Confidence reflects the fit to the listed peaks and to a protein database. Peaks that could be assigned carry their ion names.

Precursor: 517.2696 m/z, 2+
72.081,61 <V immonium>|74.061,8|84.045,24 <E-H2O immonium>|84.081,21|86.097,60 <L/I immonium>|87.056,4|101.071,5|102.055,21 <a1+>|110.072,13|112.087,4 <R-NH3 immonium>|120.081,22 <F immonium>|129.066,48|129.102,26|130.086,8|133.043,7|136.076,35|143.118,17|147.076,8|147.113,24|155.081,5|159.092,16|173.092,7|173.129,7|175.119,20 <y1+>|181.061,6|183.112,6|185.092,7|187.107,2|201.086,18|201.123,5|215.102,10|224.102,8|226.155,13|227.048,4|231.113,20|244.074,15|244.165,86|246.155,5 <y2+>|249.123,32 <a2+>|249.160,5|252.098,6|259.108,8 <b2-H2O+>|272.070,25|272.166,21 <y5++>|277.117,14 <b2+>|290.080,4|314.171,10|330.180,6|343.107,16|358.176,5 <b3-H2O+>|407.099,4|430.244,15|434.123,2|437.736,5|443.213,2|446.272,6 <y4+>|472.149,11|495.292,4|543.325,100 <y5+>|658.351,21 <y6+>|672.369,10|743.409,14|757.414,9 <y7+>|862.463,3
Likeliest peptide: EFVDPSLAR (secure)
Chemical formula: C46H72N12O15; Calculated mass: 1032.5240 Da; Matched intensity: 42%; From protein: Acyl-CoA:cholesterol acyltransferase alpha ACAT1-alpha (TGGT1_263710, A0A125YIA6); Residues: 290-298; Species: Toxoplasma gondii; Stretches of unproven order: E1-F2, S6-L7

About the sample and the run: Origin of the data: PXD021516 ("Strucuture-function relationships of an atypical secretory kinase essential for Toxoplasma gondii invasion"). Species of origin: Toxoplasma gondii GT1. Proteins were proteolysed with trypsin. The instrument in this experiment was Q Exactive Plus.